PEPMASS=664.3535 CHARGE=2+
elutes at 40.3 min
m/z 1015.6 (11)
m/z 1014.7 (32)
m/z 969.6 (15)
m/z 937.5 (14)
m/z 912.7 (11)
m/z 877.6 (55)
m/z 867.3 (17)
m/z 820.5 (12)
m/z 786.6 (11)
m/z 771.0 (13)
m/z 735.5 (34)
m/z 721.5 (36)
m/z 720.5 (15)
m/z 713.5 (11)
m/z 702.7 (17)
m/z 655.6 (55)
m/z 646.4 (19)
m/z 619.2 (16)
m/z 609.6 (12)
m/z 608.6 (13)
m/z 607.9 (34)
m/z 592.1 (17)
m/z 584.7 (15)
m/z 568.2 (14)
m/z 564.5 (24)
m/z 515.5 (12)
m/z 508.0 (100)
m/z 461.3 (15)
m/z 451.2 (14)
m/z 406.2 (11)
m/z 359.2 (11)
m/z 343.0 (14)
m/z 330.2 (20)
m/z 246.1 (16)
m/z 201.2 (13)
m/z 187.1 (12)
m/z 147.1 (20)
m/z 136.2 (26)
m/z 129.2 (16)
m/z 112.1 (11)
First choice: EAIHGVIFGQEK
Confidence: very high
Competing matches: none
Chemical formula: C60H94N16O18 | Monoisotopic mass: 1326.6932 Da | Backbone bonds with an ion: 8 of 11 | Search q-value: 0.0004 | Neutral mass: 1326.692 Da
Annotation: 129.2 (y1-H2O) | 147.1 (y1) | 201.2 (b2) | 451.2 (b4) | 461.3 (y4) | 508.0 (y9 2+) | 564.5 (y10 2+) | 655.6 (prec-H2O 2+) | 720.5 (b7) | 721.5 (y6) | 820.5 (y7) | 867.3 (b8) | 877.6 (y8) | 1014.7 (y9) | 1015.6 (y9 isotope)

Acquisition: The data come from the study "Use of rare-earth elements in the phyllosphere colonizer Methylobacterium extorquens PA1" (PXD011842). Sample from Methylorubrum extorquens PA1. Peptides were produced with trypsin as the protease. Instrument: Orbitrap Fusion; fragmentation: HCD. Low-resolution MS/MS; allow 0.5 m/z on fragment masses.